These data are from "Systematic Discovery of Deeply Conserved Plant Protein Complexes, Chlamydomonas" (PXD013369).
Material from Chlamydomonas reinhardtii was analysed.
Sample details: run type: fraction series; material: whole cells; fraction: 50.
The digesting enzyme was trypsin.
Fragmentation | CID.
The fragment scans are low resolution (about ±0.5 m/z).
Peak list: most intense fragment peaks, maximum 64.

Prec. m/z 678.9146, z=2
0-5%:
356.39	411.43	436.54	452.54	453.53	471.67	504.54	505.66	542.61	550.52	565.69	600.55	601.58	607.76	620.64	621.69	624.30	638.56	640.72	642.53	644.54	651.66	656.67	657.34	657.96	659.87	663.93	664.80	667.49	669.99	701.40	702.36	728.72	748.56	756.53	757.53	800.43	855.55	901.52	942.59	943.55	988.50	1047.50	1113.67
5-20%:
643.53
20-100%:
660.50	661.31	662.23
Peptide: STLLSVITAARPK
Estimated confidence: very likely
PTMs: none
Mass error: +0.7 ppm
Explained intensity: 9%
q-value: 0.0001
Protein match: Uncharacterized protein (CHLRE_10g433100v5, A0A2K3DA02)
Location: 353-365
Residues whose order the peaks leave open: S1-L4, T8-K13
Peak identities: y6 = 643.53, y6 M+1 = 644.54, y7 = 756.53, y7 M+1 = 757.53, y8 = 855.55, y9 = 942.59, y9 M+1 = 943.55